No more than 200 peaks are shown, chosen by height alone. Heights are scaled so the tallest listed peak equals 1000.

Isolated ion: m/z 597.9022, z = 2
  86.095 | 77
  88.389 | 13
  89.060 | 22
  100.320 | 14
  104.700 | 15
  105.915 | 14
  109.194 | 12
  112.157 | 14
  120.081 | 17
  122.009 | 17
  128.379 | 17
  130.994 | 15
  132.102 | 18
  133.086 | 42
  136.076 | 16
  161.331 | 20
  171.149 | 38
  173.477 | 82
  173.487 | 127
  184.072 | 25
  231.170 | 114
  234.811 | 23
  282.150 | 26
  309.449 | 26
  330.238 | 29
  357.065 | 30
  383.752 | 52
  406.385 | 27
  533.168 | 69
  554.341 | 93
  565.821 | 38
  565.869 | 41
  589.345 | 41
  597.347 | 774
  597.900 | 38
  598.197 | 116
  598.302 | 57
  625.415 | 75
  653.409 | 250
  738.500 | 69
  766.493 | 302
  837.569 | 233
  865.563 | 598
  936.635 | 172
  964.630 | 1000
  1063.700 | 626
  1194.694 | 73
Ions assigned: 132.102 (y(1) +L); 231.170 (y(2) +V); 330.238 (y(3) +V); 554.341 (b(5)); 653.409 (b(6) +V); 766.493 (b(7) +L); 383.752 (b(7)++); 865.563 (b(8) +V); 964.630 (b(9) +V); 1063.700 (b(10) +V); 625.415 (a(6)); 738.500 (a(7)); 837.569 (a(8)); 936.635 (a(9)); 597.900 (precursor++); 86.095 (imm. L/I)
Assignment: RLLGNVLVVVL 99%
Modified residues: none; Elemental formula: C56H103N15O13; Theoretical neutral mass: 1193.7860 Da; Precursor mass error: +3.2 ppm; Share of listed intensity explained: 67%; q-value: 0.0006; Protein: Hemoglobin fetal subunit beta (P02081); Position in protein: 103-113; Taxon: Bos taurus

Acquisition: The sample derives from Homo sapiens. Experimental condition: run type: fraction series; strain: SK-N-MC expressing HLA-A*02:01; material: cells; health: Ewing sarcoma; treatment: untreated; extract: HLA class I peptides (bb7.2 immunoprecipitation); fraction: 10. Take into account that no protease digestion was applied to these peptides. Note that the instrument was Orbitrap Fusion.